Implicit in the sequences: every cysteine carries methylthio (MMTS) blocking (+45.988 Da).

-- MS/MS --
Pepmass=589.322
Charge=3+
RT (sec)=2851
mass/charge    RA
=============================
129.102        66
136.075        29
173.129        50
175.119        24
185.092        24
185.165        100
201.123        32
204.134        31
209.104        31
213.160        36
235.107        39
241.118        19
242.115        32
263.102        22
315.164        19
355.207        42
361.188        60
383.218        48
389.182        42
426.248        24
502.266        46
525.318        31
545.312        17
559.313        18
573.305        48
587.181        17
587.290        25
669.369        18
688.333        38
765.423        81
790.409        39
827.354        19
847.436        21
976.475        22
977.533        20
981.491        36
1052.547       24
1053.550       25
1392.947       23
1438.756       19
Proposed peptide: VLPSGFLADTPE[Methyl]VAHAK
Reliability: 40%
Also possible: something unlisted, probability 60%
Peak identities: a_2 = 185.165, y_7 = 765.423, y_1-H2O = 129.102, internal-PSGFLA = 573.305, y_7++ = 383.218, internal-PSGFL = 502.266, internal-PSGF = 389.182, y_3 = 355.207, b_2 = 213.160, y_9 = 981.491, internal-PSG = 242.115, y_2-NH3 = 201.123, y_5 = 525.318, y_10 M+1 = 1053.550, y_10 = 1052.547, y_4 = 426.248, y_14-H2O = 1438.756

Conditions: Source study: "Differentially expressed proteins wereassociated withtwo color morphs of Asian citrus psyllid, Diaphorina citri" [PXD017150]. Biological source: Diaphorina citri. Whole psyllids cryoground, TCA/acetone precipitation, urea/TEAB resuspension, DTT reduction, MMTS alkylation, trypsin digestion, MCX SPE cleanup; LC-MS/MS on a Q Exactive. The proteins were cleaved with trypsin. Tandem mass spectra were obtained on Q Exactive.